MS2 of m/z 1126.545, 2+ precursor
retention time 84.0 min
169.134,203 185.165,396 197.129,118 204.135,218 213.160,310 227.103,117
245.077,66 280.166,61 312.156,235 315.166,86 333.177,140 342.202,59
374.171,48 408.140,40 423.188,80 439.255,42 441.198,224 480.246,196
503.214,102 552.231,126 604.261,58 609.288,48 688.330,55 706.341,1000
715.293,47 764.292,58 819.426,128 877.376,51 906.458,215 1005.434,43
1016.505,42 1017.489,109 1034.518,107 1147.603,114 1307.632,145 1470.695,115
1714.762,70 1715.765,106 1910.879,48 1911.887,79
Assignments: 204.135 [y2 +GK], 333.177 [y3 +E], 480.246 [y4 +F], 609.288 [y5 +E], 706.341 [y6 +P], 819.426 [y7 +L], 906.458 [y8 +S], 1034.518 [y9 +Q], 1147.603 [y10 +I], 1307.632 [y11 +C(cam)], 1470.695 [y12 +Y], 1714.762 [y14 +DE], 1910.879 [y16 +PV], 213.160 [b2 +LV], 342.202 [b3 +E], 439.255 [b4 +P], 315.166 [y3-H2O], 688.330 [y6-H2O], 1016.505 [y9-H2O], 1017.489 [y9-NH3], 185.165 [a2], 169.134 [int. PV-CO], 197.129 [int. PV], 227.103 [int. EP], 245.077 [int. DE], 312.156 [int. PVD], 374.171 [int. PEF], 408.140 [int. DEY], 441.198 [int. EPVD], 503.214 [int. PEFE], 604.261 [int. PVDEY], 764.292 [int. PVDEYC(cam)], 1715.765 [y14 isotope], 1911.887 [y16 isotope]
Proposed sequence: LVEPVDEYC(cam)IQSLPEFEGK (0.99)
Mods: carbamidomethylation on C9
Cleavages seen: 15 of 18
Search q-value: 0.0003
Stretches of unproven order: L1-V2, D6-E7, G18-K19

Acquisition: Cleavage enzyme: trypsin. MS used: Q Exactive.